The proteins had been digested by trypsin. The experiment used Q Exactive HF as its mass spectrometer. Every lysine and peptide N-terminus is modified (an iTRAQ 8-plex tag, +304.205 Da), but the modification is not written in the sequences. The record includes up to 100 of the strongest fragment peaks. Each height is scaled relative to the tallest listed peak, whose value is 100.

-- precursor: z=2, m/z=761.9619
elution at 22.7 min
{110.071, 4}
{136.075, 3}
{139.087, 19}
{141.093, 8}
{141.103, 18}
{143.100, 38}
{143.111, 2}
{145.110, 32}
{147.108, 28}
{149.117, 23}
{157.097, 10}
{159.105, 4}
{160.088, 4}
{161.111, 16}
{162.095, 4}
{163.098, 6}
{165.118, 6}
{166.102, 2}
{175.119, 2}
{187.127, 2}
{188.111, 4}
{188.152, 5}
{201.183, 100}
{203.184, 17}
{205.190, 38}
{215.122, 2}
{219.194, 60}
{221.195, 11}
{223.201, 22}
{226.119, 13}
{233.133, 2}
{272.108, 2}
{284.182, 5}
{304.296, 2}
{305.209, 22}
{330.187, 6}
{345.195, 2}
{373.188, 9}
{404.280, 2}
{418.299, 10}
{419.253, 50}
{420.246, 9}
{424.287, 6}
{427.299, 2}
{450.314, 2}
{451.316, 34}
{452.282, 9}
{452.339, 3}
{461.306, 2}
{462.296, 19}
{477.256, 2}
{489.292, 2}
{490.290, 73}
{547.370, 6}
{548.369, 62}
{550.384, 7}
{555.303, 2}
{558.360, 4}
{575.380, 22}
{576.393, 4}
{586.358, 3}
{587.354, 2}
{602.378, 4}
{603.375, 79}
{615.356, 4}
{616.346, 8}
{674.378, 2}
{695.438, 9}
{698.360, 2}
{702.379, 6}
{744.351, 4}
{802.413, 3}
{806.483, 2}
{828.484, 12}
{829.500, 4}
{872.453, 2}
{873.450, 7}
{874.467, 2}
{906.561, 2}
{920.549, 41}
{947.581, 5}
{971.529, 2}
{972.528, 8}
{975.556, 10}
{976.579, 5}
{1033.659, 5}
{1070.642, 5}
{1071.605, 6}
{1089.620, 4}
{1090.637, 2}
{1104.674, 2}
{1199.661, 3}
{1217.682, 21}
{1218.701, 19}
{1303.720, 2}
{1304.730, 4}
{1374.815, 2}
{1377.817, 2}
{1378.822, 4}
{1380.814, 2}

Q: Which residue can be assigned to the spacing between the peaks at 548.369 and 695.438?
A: The observed gap, 147.069, agrees with the residue mass of phenylalanine (F), 147.068.

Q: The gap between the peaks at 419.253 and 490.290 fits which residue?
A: The difference is 71.037, which corresponds to alanine (A), residue mass 71.037.

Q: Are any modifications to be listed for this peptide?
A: No, none.

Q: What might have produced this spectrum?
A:
1) NALPQFPK - 99%

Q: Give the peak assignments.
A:
ion	m/z
whole tag	305.209
int PQF	373.188
b1	419.253
y1	451.316
a2	462.296
b2	490.290
y2	548.369
a3	575.380
b3	603.375
y3	695.438
b5	828.484
y5	920.549
b6	975.556
y7	1104.674

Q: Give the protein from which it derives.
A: Protein tweety homolog (A0A3Q1FAB0), residues 394 to 401.

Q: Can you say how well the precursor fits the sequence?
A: Calculated m/z: 761.9637; error: -2.4 ppm.